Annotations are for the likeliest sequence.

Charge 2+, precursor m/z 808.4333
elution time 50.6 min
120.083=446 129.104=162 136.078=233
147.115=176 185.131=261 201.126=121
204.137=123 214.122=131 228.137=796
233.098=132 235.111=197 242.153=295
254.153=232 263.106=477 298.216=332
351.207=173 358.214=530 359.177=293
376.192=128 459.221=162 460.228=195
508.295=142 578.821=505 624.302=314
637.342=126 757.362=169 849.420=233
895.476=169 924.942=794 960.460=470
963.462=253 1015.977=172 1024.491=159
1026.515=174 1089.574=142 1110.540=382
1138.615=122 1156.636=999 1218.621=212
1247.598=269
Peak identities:
129.10 y1-H2O+
147.12 y1+
228.14 b2+
359.18 b3+
460.23 b4+
578.82 y11++
1138.62 y11-H2O+
1156.64 y11+
Candidate: INMTPDGDVLTIAQK
Certainty: high
Formula: C69H118N18O24S | Calculated monoisotopic mass: 1614.8287 Da | Error: +14.4 ppm | Explained intensity: 28% | Bond coverage: 4 of 14 | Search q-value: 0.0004 | Protein: Thiamine-binding protein (KII88_06190, A0AB35G0B9) | Precursor neutral mass: 1614.852 Da | Stretches of unproven order: I1-N2, P5-Q14
Probably co-isolated: GTIVHFNPDSDIFR (2+), giving b5+ 508.30, y5+ 637.34, y7+ 849.42, y8+ 963.46, y9+ 1110.54, y10+ 1247.60

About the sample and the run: Sample conditions: material: bacterial cells; medium: meat simulation medium; time: exponential growth phase. Digestion: trypsin. Measured on Q Exactive HF-X (HCD).